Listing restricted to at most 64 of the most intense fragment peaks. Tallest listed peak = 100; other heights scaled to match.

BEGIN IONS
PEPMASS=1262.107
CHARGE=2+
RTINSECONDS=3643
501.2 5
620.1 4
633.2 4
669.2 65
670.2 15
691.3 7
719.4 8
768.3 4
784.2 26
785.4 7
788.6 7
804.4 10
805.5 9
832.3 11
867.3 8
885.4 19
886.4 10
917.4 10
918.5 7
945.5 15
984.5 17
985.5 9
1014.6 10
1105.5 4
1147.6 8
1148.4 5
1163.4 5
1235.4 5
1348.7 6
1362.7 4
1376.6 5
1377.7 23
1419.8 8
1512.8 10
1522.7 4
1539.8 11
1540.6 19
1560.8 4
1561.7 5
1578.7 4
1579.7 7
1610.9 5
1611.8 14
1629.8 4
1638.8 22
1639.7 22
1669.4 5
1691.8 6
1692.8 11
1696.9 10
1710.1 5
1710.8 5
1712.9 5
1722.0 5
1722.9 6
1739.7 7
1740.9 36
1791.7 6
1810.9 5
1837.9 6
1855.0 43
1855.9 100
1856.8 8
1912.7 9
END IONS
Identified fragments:
669.2  y7
784.2  y8 +N(+0.98)
885.4  y9 +T
984.5  y10 +V
1147.6  y11 +Y
1578.7  y15
1691.8  y16 +I
501.2  b5
719.4  b7 +AF
832.3  b8 +I
945.5  b9 +I
1105.5  b10 +C(+57.02)
1376.6  b13 +GTL
1539.8  b14 +Y
1638.8  b15 +V
1739.7  b16 +T
1855.0  b17 +N(+0.98)
867.3  y9-H2O
1560.8  y15-H2O
1561.7  y15-NH3
1522.7  b14-NH3
1722.0  b16-H2O
1722.9  b16-NH3
1837.9  b17-NH3
691.3  a7
804.4  a8
917.4  a9
1348.7  a13
1610.9  a15
670.2  y7 iso1
785.4  y8 iso1
886.4  y9 iso1
985.5  y10 iso1
1148.4  y11 iso1
1639.7  b15 iso1
Match: RSAGEAFIIC(+57.02)GTLYVTN(+0.98)GYSGGTK, 0.90
Mods: carbamidomethylation on C10 and deamidation on N17; Monoisotopic mass: 2522.2111 Da; Share of listed intensity explained: 54%; Backbone bonds with an ion: 10 of 23; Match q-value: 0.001; Order not shown by the fragments: R1-E5, A6-F7, G11-L13, G18-K24

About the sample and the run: Species in the dataset: Mus musculus and Rattus norvegicus. Conditions of this sample: method: Orbitrap Elite, nanoLC-MS/MS, CID top-10, positive; genotype: wild type; treatment: affinity purification with anti-His-tag antibody. Peptides were produced with trypsin as the protease. MS2 fragmentation method: CID. Fragment tolerance: 0.5 m/z.